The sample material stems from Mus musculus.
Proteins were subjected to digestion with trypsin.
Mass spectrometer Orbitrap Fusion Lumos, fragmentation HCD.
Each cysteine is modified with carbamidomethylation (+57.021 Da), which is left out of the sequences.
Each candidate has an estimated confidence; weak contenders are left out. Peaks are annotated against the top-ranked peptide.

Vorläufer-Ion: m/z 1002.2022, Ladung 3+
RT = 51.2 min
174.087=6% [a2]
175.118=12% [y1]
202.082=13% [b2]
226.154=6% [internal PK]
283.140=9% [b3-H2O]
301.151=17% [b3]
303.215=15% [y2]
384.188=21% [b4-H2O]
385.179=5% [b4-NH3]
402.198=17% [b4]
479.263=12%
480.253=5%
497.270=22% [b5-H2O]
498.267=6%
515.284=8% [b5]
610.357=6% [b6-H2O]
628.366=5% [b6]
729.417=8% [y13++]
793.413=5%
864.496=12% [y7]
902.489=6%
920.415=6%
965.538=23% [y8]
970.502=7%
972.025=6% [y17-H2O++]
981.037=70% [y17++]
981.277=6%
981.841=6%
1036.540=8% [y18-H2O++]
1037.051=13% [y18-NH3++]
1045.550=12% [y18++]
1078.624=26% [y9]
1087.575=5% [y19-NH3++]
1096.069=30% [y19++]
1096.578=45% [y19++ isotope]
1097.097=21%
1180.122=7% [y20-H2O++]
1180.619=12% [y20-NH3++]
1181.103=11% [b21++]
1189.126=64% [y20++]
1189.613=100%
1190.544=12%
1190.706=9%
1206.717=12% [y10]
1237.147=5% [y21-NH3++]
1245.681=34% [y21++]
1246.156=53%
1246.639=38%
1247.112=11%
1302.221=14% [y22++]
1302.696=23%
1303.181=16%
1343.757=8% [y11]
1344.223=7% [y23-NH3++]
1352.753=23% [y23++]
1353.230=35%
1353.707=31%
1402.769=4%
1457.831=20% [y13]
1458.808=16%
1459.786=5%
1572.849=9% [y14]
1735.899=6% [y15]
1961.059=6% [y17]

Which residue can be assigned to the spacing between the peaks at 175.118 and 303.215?
The two peaks differ by 128.097; this matches lysine (K), residue mass 128.095.

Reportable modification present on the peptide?
No modification to report.

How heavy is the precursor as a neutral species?
Applying (m/z − 1.00728) × 3 yields 3003.585 Da.

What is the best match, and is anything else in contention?
NSVTLIWTEPKYDGGHKLTGYIVEKR, secure, 99%

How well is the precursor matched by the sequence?
The m/z calculates to 1002.2012, so the error is +1.0 ppm.

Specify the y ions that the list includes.
y1, y2, y7, y8, y9, y10, y11, y13, y14, y15, y17, y18, y19, y20, y21, y22 and y23.